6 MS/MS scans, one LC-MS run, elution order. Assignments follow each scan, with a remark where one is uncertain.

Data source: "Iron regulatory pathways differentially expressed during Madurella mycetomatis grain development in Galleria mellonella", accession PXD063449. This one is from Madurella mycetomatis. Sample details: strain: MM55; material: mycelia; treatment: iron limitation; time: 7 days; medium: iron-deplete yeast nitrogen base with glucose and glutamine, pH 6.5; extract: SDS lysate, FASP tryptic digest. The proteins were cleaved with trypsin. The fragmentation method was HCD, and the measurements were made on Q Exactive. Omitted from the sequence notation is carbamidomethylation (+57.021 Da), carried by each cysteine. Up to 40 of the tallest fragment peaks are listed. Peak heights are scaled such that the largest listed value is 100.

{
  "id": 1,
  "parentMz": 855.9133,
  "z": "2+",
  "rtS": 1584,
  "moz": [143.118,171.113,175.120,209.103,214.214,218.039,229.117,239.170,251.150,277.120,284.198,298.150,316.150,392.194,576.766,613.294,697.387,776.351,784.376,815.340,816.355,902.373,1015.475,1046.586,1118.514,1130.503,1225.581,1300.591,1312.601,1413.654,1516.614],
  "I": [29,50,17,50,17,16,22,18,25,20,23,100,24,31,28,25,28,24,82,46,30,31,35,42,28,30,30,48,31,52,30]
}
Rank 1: VAIDSPDKTDEEIHAA (strong, 90%)
Modified residues: none; Monoisotopic mass: 1709.8108 Da
Ions assigned: 298.15 -> y3+; 1225.58 -> y11+; 613.29 -> y11++; 1312.60 -> y12+; 171.11 -> b2+; 284.20 -> b3+; 1300.59 -> b12+; 1413.65 -> b13+; 143.12 -> a2+; 316.15 -> internal IDS

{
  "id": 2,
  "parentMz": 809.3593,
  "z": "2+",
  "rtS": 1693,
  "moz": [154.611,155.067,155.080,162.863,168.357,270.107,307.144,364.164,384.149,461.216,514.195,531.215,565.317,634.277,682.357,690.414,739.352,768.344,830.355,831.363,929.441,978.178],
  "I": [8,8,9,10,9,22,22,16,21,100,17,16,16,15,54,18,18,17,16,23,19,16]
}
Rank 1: SAPGDNFVHMTPGCK (strong, 90%)
Modified residues: only the fixed ones; Monoisotopic mass: 1616.7075 Da
Ions assigned: 307.14 -> y2+; 364.16 -> y3+; 461.22 -> y4+; 830.36 -> y7+; 929.44 -> y8+; 270.11 -> internal PGD; 384.15 -> internal PGDN; 531.22 -> internal PGDNF

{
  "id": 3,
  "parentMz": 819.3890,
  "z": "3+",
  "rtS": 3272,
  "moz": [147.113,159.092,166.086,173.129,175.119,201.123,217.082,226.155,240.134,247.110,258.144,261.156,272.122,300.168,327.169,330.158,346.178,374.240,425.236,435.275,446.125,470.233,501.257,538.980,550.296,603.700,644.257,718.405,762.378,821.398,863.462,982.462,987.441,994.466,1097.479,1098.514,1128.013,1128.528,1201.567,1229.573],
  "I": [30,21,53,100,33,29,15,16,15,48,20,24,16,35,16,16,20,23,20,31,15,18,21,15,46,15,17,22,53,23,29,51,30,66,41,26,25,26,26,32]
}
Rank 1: SLEEQERDLEKDYGPDDIFR selected as M+2 (strong, 90%)
Modified residues: none; Monoisotopic mass: 2453.1347 Da
Ions assigned: 175.12 -> y1+; 435.28 -> y3+; 550.30 -> y4+; 762.38 -> y6+; 982.46 -> y8+; 1097.48 -> y9+; 201.12 -> b2+; 987.44 -> b8+; 1229.57 -> b10+; 173.13 -> a2+; 1201.57 -> a10+

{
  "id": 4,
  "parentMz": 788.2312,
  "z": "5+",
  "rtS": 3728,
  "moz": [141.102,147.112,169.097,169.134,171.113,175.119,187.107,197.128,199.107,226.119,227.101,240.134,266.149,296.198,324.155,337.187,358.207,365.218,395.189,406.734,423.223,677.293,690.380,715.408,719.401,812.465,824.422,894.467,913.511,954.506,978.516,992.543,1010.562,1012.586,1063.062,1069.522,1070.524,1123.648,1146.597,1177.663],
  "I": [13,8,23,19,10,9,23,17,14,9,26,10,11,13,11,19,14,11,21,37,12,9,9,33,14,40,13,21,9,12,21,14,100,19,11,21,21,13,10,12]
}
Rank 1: DKVDLFVHDPKEPPVAPAPAPAPEPVVLPTPPASSVVR selected as M+1 (strong, 90%)
Modified residues: none; Monoisotopic mass: 3935.1197 Da
Ions assigned: 175.12 -> y1+; 715.41 -> y7+; 358.21 -> y7++; 812.47 -> y8+; 406.73 -> y8++; 913.51 -> y9+; 1010.56 -> y10+; 1123.65 -> y11+; 954.51 -> b8+; 1069.52 -> b9+; 894.47 -> b16++; 978.52 -> b18++; 1146.60 -> b22++; 992.54 -> y10-H2O+; 226.12 -> b2-H2O+; 227.10 -> b2-NH3+; 141.10 -> internal AP-CO; 169.10 -> internal AP; 169.13 -> internal PV-CO; 171.11 -> internal VA; 187.11 -> internal SV; 197.13 -> internal PV; 199.11 -> internal PT; 240.13 -> internal APA; 266.15 -> internal PAP; 296.20 -> internal PVV; 324.16 -> internal EPP; 337.19 -> internal APAP; 365.22 -> internal PPVA; 395.19 -> internal PAPE; 423.22 -> internal EPPV; 1070.52 -> b9+ 13C

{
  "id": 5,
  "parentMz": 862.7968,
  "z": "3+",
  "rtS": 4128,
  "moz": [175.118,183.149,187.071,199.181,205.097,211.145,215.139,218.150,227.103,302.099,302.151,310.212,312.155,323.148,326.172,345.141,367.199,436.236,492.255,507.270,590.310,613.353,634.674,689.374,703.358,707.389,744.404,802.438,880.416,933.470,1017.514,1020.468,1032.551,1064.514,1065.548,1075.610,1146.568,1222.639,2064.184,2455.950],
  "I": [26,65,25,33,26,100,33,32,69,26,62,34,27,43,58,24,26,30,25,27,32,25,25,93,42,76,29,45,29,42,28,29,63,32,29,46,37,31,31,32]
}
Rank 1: GHQIATVPEVPLVVDSAAVAN[+0.9840]DAIAK (moderate, 80%)
Ions assigned: 218.15 -> y2+; 703.36 -> y7+; 802.44 -> y8+; 1146.57 -> y12+; 323.15 -> b3+; 436.24 -> b4+; 507.27 -> b5+; 707.39 -> b7+; 933.47 -> b9+; 1032.55 -> b10+; 590.31 -> b6-H2O+; 689.37 -> b7-H2O+; 302.10 -> internal AN[+0.9840]D; 310.21 -> internal VPL; 326.17 -> internal VPE; 345.14 -> internal DSAA

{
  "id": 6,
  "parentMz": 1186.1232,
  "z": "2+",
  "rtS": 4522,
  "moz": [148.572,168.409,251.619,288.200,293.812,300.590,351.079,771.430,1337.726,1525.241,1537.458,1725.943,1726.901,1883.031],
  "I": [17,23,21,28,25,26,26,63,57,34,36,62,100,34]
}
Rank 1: NSVTLEPYQPLQLDIGSPEIR selected as M+2 (weak, 60%)
Ions assigned: 288.20 -> y2+; 771.43 -> y7+; 1337.73 -> y12+; 1725.94 -> y15+